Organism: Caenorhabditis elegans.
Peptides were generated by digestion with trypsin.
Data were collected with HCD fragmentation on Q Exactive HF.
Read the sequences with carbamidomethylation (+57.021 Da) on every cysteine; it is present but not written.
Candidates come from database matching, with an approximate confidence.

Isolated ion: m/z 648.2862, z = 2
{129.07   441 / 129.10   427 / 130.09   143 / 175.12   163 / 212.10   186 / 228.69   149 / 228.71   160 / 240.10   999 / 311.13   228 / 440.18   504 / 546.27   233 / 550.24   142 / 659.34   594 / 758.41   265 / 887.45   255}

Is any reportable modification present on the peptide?
Yes, specifically acetylation on the N-terminus and phosphorylation on S1.

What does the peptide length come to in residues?
Residues: 10.

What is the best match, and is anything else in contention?
[Acetyl]-S[Phospho]QAEVINQER
Estimated probability: 0.99
Alternative assignments: none

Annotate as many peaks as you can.
y1+: 175.12
y4+: 546.27
y5+: 659.34
y6+: 758.41
y7+: 887.45
b2-H3PO4+: 240.10
b3-H3PO4+: 311.13
b4-H3PO4+: 440.18